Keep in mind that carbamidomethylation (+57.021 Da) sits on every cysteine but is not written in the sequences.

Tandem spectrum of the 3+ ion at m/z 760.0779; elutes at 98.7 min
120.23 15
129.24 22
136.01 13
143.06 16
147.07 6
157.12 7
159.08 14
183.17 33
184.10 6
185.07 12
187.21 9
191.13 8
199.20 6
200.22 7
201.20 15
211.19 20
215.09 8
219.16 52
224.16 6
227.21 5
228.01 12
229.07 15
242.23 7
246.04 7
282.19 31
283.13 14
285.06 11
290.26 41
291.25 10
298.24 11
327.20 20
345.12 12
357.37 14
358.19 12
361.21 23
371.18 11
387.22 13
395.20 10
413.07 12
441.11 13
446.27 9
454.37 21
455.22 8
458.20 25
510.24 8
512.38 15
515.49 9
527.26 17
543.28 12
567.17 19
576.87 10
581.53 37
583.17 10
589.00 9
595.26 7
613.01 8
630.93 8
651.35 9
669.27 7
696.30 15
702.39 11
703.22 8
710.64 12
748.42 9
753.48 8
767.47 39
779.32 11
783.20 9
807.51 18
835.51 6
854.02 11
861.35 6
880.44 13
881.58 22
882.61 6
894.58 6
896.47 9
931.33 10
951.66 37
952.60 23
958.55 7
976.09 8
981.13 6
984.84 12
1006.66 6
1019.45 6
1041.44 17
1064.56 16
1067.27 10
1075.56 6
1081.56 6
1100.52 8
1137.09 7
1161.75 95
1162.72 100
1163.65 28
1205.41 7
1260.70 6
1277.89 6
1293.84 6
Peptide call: FAAALNDDLSVPIALAEIHAAR
Confidence: confident
Mods: none | Formula: C102H164N28O31 | Calculated mass: 2277.2117 Da | Precursor error: +0.1 ppm | Share of listed intensity explained: 33% | Bonds covered: 13 of 21 | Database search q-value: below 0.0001 | Protein's organism: Mycolicibacterium smegmatis | Observed mass: 2277.212 Da
Assignments:
157.12,y1-H2O
191.13,a2
201.20,b2-H2O
219.16,b2
246.04,y2
290.26,b3
361.21,b4
454.37,y4
455.22,y4 iso1
581.53,y11++
630.93,y12++
696.30,y6
767.47,y7
783.20,b16-H2O++
880.44,y8
931.33,b9
951.66,y9
952.60,y9 iso1
1064.56,y10
1161.75,y11
1260.70,y12

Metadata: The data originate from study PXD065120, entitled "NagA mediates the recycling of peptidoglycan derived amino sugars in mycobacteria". Sample origin: Mycolicibacterium smegmatis. Sample conditions: material: whole cells; medium: Middlebrook 7H9; time: mid-exponential phase (OD600 0.8); genotype: wild type. The digestion used trypsin. Mass spectrometer: Orbitrap Fusion. Expect fragment mass errors of up to 0.5 m/z.